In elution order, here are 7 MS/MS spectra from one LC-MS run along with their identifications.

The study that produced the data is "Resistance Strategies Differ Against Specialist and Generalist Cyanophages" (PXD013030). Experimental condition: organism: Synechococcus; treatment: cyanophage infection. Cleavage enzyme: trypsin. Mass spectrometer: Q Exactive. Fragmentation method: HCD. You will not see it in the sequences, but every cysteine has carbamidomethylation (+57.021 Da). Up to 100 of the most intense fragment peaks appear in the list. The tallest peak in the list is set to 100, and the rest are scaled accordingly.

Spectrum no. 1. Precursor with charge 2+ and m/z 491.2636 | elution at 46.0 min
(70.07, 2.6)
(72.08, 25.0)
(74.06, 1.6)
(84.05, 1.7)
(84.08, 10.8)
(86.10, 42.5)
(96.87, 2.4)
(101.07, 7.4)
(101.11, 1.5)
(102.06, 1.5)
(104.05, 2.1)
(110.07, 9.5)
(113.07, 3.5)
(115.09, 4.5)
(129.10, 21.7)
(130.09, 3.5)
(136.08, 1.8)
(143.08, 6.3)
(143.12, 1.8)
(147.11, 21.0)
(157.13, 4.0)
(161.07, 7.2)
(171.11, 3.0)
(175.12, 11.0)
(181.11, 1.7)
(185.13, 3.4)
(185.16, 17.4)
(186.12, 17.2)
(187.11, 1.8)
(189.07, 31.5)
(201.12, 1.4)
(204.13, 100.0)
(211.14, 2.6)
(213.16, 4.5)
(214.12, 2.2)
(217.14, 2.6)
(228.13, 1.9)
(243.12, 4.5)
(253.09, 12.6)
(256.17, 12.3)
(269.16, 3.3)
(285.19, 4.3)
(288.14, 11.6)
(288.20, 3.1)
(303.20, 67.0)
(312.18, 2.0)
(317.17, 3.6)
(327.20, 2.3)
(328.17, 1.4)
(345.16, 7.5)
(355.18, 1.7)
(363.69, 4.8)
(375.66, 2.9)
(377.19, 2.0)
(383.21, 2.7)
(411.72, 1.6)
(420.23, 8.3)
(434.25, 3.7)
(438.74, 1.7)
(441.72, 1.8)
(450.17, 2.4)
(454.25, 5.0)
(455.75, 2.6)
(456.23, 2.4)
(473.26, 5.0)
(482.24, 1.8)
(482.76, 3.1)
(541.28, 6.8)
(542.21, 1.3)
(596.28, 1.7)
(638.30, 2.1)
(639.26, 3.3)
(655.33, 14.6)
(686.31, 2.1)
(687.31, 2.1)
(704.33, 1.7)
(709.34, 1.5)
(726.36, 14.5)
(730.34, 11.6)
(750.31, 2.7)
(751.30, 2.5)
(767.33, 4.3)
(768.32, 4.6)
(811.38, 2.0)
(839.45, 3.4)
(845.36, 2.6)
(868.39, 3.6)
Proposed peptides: {"AALANSAAHR": 0.99}
Theoretical neutral mass: 980.5152 Da; Precursor error: -2.6 ppm; Cleavages seen: 9 of 9
Peak assignments: Imm-L/I = 86.10, Imm-H = 110.07, a2 = 115.09, b2 = 143.08, y1 = 175.12, b3 = 256.17, y2 = 312.18, b4 = 327.20, y6²⁺ = 328.17, y7-NH3²⁺ = 355.18, y7²⁺ = 363.69, y3 = 383.21, y8-NH3²⁺ = 411.72, y8²⁺ = 420.23, y4 = 454.25, y9²⁺ = 455.75, precursor-NH3²⁺ = 482.76, y5 = 541.28, y6-NH3 = 638.30, y6 = 655.33, y7-NH3 = 709.34, y7 = 726.36, y8 = 839.45

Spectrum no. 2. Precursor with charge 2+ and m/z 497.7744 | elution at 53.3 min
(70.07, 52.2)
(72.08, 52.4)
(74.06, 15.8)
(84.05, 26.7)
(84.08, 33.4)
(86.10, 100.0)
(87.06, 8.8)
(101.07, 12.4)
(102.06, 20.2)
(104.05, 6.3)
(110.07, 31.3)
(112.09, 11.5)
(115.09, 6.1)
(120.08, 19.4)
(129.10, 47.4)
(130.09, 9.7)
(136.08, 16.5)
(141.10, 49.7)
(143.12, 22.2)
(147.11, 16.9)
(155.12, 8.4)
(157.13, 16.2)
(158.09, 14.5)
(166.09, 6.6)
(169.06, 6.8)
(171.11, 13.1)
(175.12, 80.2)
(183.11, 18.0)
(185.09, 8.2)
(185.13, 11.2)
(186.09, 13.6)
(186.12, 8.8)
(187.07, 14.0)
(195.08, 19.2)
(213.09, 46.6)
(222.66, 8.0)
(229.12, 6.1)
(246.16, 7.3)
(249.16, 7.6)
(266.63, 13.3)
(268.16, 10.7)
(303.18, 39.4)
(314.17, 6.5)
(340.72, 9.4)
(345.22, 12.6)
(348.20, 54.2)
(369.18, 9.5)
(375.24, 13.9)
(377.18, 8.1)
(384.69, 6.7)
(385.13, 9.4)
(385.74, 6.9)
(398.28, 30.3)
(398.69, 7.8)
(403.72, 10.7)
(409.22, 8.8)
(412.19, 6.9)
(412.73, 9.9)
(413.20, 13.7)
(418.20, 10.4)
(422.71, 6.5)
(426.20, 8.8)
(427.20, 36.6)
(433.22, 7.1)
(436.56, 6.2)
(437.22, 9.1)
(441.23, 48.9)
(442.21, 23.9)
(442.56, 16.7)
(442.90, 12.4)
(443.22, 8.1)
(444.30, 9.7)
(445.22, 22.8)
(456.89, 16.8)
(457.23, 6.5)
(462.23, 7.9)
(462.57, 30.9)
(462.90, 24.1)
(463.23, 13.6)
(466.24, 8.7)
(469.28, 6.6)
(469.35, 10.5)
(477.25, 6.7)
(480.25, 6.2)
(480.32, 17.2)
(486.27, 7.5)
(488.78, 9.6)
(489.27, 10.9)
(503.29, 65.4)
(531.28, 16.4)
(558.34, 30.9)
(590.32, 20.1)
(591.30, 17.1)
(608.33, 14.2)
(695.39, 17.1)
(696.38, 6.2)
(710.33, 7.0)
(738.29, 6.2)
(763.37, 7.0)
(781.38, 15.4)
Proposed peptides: {"LGEHNVVAR": 0.99}
Theoretical neutral mass: 993.5356 Da; Precursor error: -1.3 ppm; Cleavages seen: 8 of 8
Peak assignments: Imm-V = 72.08, Imm-E-H2O = 84.05, Imm-L/I = 86.10, Imm-N = 87.06, Imm-E = 102.06, Imm-H = 110.07, Imm-R-NH3 = 112.09, a2 = 143.12, y1-NH3 = 158.09, b2 = 171.11, y1 = 175.12, y2 = 246.16, y3 = 345.22, y6²⁺ = 348.20, y7-H2O²⁺ = 403.72, a4 = 409.22, y7²⁺ = 412.73, b4 = 437.22, y8²⁺ = 441.23, y4 = 444.30, precursor-NH3²⁺ = 489.27, y5 = 558.34, y6 = 695.39

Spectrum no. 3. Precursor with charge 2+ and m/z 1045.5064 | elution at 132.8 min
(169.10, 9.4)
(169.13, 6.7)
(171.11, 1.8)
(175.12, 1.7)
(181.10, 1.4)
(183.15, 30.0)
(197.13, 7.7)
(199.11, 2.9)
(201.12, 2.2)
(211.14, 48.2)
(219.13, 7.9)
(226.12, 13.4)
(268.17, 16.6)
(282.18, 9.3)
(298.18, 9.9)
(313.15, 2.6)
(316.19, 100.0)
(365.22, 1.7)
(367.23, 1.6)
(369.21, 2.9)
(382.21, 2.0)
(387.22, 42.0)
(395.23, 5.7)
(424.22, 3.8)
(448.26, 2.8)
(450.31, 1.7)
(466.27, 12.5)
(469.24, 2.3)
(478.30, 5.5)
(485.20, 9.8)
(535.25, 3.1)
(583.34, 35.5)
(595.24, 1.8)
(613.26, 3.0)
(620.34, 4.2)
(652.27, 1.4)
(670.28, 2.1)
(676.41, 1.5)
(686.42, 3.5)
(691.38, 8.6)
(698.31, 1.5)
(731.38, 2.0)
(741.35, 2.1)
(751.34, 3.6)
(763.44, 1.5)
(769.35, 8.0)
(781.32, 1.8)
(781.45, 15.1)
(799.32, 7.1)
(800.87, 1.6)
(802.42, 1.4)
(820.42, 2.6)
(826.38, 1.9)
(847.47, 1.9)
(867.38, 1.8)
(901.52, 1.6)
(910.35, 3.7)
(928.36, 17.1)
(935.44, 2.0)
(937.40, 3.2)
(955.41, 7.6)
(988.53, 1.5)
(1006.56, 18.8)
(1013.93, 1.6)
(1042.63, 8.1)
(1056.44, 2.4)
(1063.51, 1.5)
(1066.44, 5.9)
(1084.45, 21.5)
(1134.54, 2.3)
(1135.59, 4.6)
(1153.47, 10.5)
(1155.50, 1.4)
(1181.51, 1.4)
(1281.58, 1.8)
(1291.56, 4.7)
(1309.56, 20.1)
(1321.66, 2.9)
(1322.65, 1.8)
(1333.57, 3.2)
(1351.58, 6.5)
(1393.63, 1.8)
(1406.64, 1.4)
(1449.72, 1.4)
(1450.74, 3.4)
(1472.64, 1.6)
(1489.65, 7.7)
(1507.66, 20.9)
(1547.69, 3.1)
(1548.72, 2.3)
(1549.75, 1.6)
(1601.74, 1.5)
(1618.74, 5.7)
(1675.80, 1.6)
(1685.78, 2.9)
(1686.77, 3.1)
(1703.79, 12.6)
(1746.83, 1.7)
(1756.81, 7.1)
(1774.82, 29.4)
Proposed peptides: {"GVPQSGDGAGEEPQPTPVAPLS": 0.99}
Theoretical neutral mass: 2088.9964 Da; Precursor error: +0.9 ppm; Cleavages seen: 14 of 21
Peak assignments: AP internal = 169.10, VP-CO internal = 169.13, VA internal = 171.11, PT-H2O internal = 181.10, PL-CO internal = 183.15, VP internal = 197.13, PT internal = 199.11, y2-H2O = 201.12, PL internal = 211.14, y2 = 219.13, PQ internal = 226.12, PVA internal = 268.17, APL internal = 282.18, y3-H2O = 298.18, PQS internal = 313.15, y3 = 316.19, PVAP internal = 365.22, y4-H2O = 369.21, b4 = 382.21, y4 = 387.22, PTPV internal = 395.23, PQPT internal = 424.22, PTPVA internal = 466.27, b5 = 469.24, PVAPL internal = 478.30, PQSGD internal = 485.20, y6 = 583.34, PQPTPV internal = 620.34, b8 = 698.31, a9 = 741.35, b9-H2O = 751.34, y8-H2O = 763.44, b9 = 769.35, y8 = 781.45, b10 = 826.38, b11-H2O = 937.40, b11 = 955.41, y10 = 1006.56, b12-H2O = 1066.44, b12 = 1084.45, y11 = 1135.59, b13 = 1181.51, a14 = 1281.58, b14-H2O = 1291.56, b14 = 1309.56, y13 = 1321.66, y15 = 1449.72, b16-H2O = 1489.65, b16 = 1507.66, a18 = 1675.80, b18-H2O = 1685.78, b18-NH3 = 1686.77, b18 = 1703.79, a19 = 1746.83, b19-H2O = 1756.81, b19 = 1774.82

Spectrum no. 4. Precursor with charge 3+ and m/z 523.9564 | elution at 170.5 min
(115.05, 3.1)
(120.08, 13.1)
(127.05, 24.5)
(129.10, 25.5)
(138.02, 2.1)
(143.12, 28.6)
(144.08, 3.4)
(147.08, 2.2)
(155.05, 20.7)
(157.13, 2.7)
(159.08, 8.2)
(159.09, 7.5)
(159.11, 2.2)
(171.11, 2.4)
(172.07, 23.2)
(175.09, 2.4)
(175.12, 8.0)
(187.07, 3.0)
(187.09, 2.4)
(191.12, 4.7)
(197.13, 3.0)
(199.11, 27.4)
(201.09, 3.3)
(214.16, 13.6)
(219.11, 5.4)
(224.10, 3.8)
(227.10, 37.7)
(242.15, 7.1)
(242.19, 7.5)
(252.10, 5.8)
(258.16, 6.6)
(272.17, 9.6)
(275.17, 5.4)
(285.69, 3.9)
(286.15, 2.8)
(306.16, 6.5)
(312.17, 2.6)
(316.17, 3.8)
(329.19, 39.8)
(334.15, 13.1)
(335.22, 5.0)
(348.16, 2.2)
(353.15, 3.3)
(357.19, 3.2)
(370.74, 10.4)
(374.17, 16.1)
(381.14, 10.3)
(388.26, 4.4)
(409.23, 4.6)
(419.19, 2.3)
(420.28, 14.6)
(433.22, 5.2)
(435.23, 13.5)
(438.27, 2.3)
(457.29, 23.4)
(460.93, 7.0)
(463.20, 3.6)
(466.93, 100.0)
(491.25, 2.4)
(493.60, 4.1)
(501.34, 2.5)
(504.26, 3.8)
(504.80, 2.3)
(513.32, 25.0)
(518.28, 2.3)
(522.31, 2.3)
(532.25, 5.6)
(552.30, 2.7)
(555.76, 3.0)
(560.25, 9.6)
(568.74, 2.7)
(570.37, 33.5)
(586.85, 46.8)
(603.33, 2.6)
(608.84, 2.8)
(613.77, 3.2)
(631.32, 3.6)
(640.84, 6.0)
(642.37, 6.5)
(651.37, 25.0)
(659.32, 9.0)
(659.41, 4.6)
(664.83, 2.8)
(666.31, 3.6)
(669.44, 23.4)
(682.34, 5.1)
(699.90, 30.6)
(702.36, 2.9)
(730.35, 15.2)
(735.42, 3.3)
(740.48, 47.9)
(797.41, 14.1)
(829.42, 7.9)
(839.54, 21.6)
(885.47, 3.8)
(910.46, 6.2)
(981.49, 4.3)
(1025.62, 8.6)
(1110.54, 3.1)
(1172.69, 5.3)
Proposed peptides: {"GNPEFWVAVIKPGR": 0.99}
Theoretical neutral mass: 1568.8463 Da; Precursor error: +0.7 ppm; Cleavages seen: 11 of 13
Peak assignments: Imm-F = 120.08, VA-CO internal = 143.12, a2 = 144.08, b2-NH3 = 155.05, Imm-W = 159.09, VA internal = 171.11, b2 = 172.07, y1 = 175.12, PE-CO internal = 199.11, PE internal = 227.10, IK internal = 242.19, b3-NH3 = 252.10, WV-CO internal = 258.16, y5²⁺ = 285.69, WV internal = 286.15, FW-CO internal = 306.16, y3-NH3 = 312.17, y3 = 329.19, FW internal = 334.15, y6²⁺ = 335.22, WVA internal = 357.19, y7²⁺ = 370.74, PEF internal = 374.17, b4-NH3 = 381.14, y8²⁺ = 420.28, FWV internal = 433.22, y4 = 457.29, EFW internal = 463.20, y12³⁺ = 466.93, FWVA internal = 504.26, y9-NH3²⁺ = 504.80, y9²⁺ = 513.32, precursor-NH3³⁺ = 518.28, PEFW internal = 560.25, y5 = 570.37, y10²⁺ = 586.85, y11-H2O²⁺ = 642.37, y11²⁺ = 651.37, PEFWV internal = 659.32, y6 = 669.44, y12²⁺ = 699.90, PEFWVA internal = 730.35, y7 = 740.48, y8 = 839.54, y9 = 1025.62, y10 = 1172.69

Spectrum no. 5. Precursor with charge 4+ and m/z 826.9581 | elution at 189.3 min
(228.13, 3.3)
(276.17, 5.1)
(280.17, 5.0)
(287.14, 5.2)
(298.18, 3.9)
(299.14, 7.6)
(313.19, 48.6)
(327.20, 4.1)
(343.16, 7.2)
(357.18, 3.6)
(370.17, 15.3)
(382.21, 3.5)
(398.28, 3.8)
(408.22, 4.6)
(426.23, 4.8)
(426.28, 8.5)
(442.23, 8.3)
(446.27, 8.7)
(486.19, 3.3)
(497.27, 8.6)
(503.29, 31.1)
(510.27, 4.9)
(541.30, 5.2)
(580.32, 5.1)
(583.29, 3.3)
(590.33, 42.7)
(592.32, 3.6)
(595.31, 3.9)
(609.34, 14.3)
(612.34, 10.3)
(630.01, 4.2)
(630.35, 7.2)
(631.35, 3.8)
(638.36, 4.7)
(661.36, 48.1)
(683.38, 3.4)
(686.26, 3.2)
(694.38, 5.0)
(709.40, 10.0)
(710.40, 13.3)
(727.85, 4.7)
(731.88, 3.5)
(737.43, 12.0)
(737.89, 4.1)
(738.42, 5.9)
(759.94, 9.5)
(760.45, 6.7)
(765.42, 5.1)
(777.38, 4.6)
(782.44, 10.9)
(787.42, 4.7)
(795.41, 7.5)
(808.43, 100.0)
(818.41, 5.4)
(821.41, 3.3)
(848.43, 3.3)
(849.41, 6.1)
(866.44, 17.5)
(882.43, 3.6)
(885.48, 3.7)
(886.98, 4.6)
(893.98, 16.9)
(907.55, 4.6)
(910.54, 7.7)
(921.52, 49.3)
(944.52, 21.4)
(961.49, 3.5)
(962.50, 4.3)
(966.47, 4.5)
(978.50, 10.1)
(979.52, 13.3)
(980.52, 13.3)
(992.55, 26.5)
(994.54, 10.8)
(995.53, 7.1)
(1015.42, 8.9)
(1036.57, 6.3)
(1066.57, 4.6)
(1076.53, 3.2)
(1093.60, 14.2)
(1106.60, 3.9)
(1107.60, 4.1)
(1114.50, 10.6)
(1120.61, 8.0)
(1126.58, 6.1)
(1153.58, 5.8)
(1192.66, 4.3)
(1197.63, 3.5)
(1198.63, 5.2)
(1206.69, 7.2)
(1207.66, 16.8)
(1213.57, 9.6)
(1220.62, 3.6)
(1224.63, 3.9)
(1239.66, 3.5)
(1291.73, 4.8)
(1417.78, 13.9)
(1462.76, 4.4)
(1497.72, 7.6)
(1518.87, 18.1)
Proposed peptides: {"VNVIGEVAKPGVQQVPSNAPLSQAIFASGGITR": 0.99}
Theoretical neutral mass: 3303.7939 Da; Precursor error: +2.8 ppm; Cleavages seen: 17 of 32
Peak assignments: VQ internal = 228.13, y2 = 276.17, PLS-H2O internal = 280.17, SQA internal = 287.14, PLS internal = 298.18, PSN internal = 299.14, b3 = 313.19, NVI internal = 327.20, GEVA internal = 357.18, PSNA internal = 370.17, PGVQ internal = 382.21, y4 = 446.27, PLSQA internal = 497.27, y5 = 503.29, PGVQQ internal = 510.27, y6 = 590.33, b6-NH3 = 595.31, PGVQQV internal = 609.34, b6 = 612.34, y7 = 661.36, b7-NH3 = 694.38, y14²⁺ = 709.40, b14²⁺ = 710.40, b15²⁺ = 759.94, b8-NH3 = 765.42, b8 = 782.44, y8 = 808.43, y18²⁺ = 893.98, b9 = 910.54, y9 = 921.52, b19²⁺ = 944.52, y10 = 992.55, y11 = 1120.61, b24²⁺ = 1192.66, b13 = 1291.73, y14 = 1417.78, b15 = 1518.87

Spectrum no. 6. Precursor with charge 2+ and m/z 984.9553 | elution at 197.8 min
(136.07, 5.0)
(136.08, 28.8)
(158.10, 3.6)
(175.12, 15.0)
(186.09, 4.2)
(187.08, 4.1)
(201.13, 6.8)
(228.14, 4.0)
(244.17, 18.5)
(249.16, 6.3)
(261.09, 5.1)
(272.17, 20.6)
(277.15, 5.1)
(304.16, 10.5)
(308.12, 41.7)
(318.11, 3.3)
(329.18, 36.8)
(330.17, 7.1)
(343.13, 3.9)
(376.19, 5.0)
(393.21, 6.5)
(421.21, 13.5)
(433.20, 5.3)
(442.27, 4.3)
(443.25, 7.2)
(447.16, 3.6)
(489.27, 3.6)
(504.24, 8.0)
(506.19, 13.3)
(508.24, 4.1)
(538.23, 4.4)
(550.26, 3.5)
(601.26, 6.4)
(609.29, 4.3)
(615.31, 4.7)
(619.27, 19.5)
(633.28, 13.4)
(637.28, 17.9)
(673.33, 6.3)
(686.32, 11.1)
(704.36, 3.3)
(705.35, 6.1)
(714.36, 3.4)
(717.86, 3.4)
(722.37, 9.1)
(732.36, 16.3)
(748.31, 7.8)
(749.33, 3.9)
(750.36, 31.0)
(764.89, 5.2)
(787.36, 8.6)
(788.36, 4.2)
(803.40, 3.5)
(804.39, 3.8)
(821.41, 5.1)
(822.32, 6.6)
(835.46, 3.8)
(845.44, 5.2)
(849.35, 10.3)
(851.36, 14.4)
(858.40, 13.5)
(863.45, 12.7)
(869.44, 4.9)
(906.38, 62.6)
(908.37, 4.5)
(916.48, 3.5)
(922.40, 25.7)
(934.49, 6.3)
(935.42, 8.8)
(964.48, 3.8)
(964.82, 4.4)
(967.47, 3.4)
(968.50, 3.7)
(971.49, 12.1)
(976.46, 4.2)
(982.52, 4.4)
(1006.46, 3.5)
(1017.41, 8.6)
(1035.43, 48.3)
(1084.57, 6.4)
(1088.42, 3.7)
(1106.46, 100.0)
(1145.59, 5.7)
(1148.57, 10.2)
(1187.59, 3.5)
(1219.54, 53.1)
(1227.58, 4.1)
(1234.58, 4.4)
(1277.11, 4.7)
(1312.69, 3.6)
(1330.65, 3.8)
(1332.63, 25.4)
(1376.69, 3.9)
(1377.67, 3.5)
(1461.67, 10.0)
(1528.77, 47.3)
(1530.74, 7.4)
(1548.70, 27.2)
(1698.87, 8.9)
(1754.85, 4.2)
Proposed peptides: {"SGYISELIAEGTDEAEER": 0.99}
Theoretical neutral mass: 1967.8960 Da; Precursor error: +0.0 ppm; Cleavages seen: 14 of 17
Peak assignments: YI-CO internal = 249.16, YI internal = 277.15, y2 = 304.16, b3 = 308.12, a4 = 393.21, b4 = 421.21, y3 = 433.20, ISEL internal = 443.25, y4 = 504.24, b5 = 508.24, a6 = 609.29, b6-H2O = 619.27, y5 = 633.28, b6 = 637.28, a7 = 722.37, b7-H2O = 732.36, y6 = 748.31, b7 = 750.36, b8-H2O = 845.44, y7 = 849.35, b8 = 863.45, y8 = 906.38, b9-H2O = 916.48, b9 = 934.49, y9-H2O = 1017.41, y9 = 1035.43, y10 = 1106.46, y11 = 1219.54, y12 = 1332.63, y13 = 1461.67, y14 = 1548.70

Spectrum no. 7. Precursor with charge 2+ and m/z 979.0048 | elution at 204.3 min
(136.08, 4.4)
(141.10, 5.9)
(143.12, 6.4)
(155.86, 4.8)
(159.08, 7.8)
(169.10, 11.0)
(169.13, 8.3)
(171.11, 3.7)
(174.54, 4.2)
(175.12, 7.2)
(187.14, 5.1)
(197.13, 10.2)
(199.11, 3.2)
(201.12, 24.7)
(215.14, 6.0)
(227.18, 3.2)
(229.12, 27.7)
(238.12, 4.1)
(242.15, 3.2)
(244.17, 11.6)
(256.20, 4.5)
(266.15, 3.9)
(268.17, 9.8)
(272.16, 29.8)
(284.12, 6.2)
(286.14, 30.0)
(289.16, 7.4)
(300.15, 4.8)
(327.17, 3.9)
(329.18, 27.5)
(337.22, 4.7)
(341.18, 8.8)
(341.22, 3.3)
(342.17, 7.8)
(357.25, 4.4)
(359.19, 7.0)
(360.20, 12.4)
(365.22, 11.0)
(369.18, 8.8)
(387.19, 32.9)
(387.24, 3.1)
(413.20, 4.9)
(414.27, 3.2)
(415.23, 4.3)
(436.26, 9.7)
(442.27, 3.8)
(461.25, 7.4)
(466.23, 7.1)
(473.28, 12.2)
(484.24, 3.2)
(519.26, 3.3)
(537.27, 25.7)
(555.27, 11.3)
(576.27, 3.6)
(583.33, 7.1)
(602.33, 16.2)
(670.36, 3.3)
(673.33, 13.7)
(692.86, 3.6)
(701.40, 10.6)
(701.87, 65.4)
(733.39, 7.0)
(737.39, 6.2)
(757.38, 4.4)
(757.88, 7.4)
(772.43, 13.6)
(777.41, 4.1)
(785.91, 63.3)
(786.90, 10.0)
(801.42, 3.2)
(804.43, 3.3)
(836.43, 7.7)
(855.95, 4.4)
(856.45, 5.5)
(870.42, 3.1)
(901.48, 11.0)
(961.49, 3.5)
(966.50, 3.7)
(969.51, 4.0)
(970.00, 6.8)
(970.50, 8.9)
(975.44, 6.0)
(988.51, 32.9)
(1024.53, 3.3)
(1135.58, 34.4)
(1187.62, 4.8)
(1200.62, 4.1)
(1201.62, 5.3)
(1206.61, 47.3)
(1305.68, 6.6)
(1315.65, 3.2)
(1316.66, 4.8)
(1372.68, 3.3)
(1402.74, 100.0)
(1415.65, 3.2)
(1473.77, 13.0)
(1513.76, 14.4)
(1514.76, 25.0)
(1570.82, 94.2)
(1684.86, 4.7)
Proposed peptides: {"DLGTPAPVAFSEAVELANR": 0.99}
Theoretical neutral mass: 1955.9953 Da; Precursor error: -0.1 ppm; Cleavages seen: 17 of 18
Peak assignments: PA-CO internal = 141.10, LG-CO internal = 143.12, GT internal = 159.08, PA internal = 169.10, PV-CO internal = 169.13, LG internal = 171.11, y1 = 175.12, PV internal = 197.13, TP internal = 199.11, a2 = 201.12, b2 = 229.12, PAP internal = 266.15, APV internal = 268.17, LGT internal = 272.16, b3 = 286.14, y2 = 289.16, EAV internal = 300.15, GTPA internal = 327.17, a4 = 359.19, y3 = 360.20, PAPV internal = 365.22, b4-H2O = 369.18, b4 = 387.19, PAPVA internal = 436.26, b5-H2O = 466.23, y4 = 473.28, b5 = 484.24, b6-H2O = 537.27, b6 = 555.27, PAPVAF internal = 583.33, y5 = 602.33, y13-H2O²⁺ = 692.86, y6 = 701.40, y13²⁺ = 701.87, b8-H2O = 733.39, y14²⁺ = 737.39, y7 = 772.43, y15-NH3²⁺ = 777.41, y15²⁺ = 785.91, b9-H2O = 804.43, y16²⁺ = 836.43, y17-H2O²⁺ = 855.95, y17-H2O²⁺+i = 856.45, y8 = 901.48, b10 = 969.51, precursor-H2O²⁺ = 970.00, precursor-H2O²⁺+i = 970.50, y9 = 988.51, y10 = 1135.58, y11 = 1206.61, y12 = 1305.68, y13 = 1402.74, y14 = 1473.77, y15 = 1570.82